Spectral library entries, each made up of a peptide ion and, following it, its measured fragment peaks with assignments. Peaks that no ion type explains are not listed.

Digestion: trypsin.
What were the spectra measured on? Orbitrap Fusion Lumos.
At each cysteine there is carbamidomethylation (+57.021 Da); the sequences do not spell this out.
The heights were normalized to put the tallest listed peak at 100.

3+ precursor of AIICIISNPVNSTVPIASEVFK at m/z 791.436
1291.683 17.8% "y12";
1177.652 5.5% "y11";
1142.600 9.1% "y21-17(2+)";
1090.612 5.3% "y10";
989.561 8.6% "y9";
890.498 100.0% "y8";
885.484 16.9% "b8";
868.464 9.1% "b8-17";
867.472 11.0% "b8-18";
793.439 6.8% "y7";
684.413 9.2% "b6";
680.363 23.9% "y6";
609.324 10.1% "y5";
597.324 17.0% "int PIASEV";
571.328 18.1% "b5";
498.256 17.8% "int PIASE";
458.243 12.0% "b4";
445.752 10.8% "y8(2+)";
393.252 5.1% "y3";
369.212 4.5% "int PIAS";
311.171 14.8% "int NPV";
298.213 8.6% "b3";
294.180 8.3% "y2";
282.181 8.5% "int PIA";
274.122 12.9% "int IC";
246.128 5.4% "int IC-28";
211.144 10.1% "int PI";
201.123 9.0% "int IS";
197.128 6.6% "y3(2+)";
185.128 16.3% "b2";
183.149 14.7% "int PI-28";
157.133 11.0% "a2"
Confidence: confident

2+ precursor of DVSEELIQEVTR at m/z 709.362
1203.618 81.7% "y10";
1116.583 35.0% "y9";
987.545 62.7% "y8";
858.501 64.9% "y7";
745.420 92.2% "y6";
632.336 77.3% "y5";
504.277 32.3% "y4";
459.209 15.1% "int SEEL";
375.235 15.2% "y3";
346.124 33.7% "int SEE";
276.167 21.5% "y2";
215.103 37.5% "b2";
187.107 100.0% "a2";
175.119 54.2% "y1";
158.092 12.9% "y1-17"
Confidence: confident